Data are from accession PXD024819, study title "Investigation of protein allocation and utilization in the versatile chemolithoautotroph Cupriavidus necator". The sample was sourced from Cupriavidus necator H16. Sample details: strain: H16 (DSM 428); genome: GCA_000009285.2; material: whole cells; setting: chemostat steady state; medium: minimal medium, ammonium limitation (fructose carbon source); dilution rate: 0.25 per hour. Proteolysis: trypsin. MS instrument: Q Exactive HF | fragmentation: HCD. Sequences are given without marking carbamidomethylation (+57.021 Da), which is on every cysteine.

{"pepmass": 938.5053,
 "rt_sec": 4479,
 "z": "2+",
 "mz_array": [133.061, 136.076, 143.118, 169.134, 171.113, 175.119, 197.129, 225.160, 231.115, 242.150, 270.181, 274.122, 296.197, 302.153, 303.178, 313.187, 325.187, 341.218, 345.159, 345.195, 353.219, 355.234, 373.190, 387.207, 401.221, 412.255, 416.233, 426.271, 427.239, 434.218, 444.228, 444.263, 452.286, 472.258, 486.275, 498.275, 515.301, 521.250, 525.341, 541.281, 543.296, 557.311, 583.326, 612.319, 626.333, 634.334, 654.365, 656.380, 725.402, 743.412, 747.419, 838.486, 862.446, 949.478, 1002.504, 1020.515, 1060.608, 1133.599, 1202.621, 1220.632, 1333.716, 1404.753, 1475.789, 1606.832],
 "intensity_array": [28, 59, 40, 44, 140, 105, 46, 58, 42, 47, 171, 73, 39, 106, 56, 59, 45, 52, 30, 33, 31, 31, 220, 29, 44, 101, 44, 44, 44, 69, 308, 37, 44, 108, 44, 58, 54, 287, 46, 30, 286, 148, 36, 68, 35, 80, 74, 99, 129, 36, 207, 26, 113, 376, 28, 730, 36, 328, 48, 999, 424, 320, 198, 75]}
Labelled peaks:
  143.118 a2
  171.113 b2
  175.119 y1
  231.115 int. VM
  270.181 b3
  274.122 int. MAA
  302.153 int. AVM
  303.178 y2
  373.190 int. AVMA
  387.207 int. MAAI
  401.221 b4
  434.218 y3
  444.263 a5
  472.258 b5
  515.301 a6
  521.250 y4
  543.296 b6
  634.334 y5
  656.380 b7
  725.402 b8-H2O
  743.412 b8
  747.419 y6
  838.486 b9-H2O
  862.446 y7
  949.478 y8
  1002.504 y9-H2O
  1020.515 y9
  1133.599 y10
  1202.621 y11-H2O
  1220.632 y11
  1333.716 y12
  1404.753 y13
  1475.789 y14
  1606.832 y15
Possible sequences:
1) VAVMAAISIASDLLSMQR 99%
Mods: none | Formula: C80H142N22O25S2 | Calculated mass: 1874.9958 Da | Explained intensity: 78% | Protein match: Cell division protein ZapA (H16_A2974, Q0K7H1) | Protein positions: 53-70 | Precursor neutral mass: 1874.996 Da | Order not fixed by the main ion series: V1-A2